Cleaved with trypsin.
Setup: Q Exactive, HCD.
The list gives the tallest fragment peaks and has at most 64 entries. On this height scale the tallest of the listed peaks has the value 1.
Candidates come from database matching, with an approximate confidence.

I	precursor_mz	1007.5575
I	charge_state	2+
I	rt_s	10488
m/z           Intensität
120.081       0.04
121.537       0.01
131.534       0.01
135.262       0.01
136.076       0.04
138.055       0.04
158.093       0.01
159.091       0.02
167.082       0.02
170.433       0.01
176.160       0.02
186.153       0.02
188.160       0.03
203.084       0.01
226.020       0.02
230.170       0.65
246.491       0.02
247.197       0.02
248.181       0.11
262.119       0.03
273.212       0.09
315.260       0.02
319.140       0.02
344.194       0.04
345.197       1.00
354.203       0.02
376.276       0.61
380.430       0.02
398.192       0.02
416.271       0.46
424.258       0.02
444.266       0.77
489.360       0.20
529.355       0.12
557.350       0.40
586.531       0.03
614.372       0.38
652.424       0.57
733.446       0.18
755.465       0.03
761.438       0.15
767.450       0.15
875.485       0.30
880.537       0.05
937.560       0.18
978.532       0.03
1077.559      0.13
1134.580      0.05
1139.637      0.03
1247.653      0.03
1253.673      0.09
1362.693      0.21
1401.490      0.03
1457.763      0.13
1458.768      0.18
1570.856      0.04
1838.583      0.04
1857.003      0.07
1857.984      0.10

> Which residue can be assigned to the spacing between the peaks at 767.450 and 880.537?
Observed difference: 113.087. Matching residue: leucine or isoleucine (L/I). Residue mass: 113.084.

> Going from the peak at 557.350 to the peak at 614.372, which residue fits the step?
A difference of 57.022 is observed; it matches glycine (G), residue mass 57.021.

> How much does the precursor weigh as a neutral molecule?
It is 2013.100 Da, since (m/z − 1.00728) × 2 gives that value.

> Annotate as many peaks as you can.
[(345.20, "b(1)+"), (444.27, "b(2)+"), (230.17, "intact tag"), (376.28, "y(1)+"), (652.42, "y(3)+"), (416.27, "a(2)+"), (557.35, "b(3)+"), (614.37, "b(4)+"), (875.49, "b(6)+"), (1362.69, "b(11)+"), (489.36, "y(2)+"), (1458.77, "y(11)+ isotope"), (937.56, "y(6)+"), (733.45, "a(5)+"), (767.45, "y(4)+"), (761.44, "b(5)+"), (1457.76, "y(11)+"), (1077.56, "b(8)+"), (529.36, "a(3)+"), (1253.67, "y(9)+"), (1134.58, "b(9)+"), (880.54, "y(5)+"), (120.08, "immonium F"), (136.08, "immonium Y"), (1570.86, "y(12)+"), (262.12, "FN internal"), (1139.64, "y(8)+"), (319.14, "GFN internal"), (203.08, "MA internal")]

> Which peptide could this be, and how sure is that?
(+229.16)-DVIGFNMAGLDYLK(+229.16)
Match probability: 99%

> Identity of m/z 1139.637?
The annotation at m/z 1139.637 is y(8)+, which stands for the last 8 residues (MAGLDYLK), charge 1+.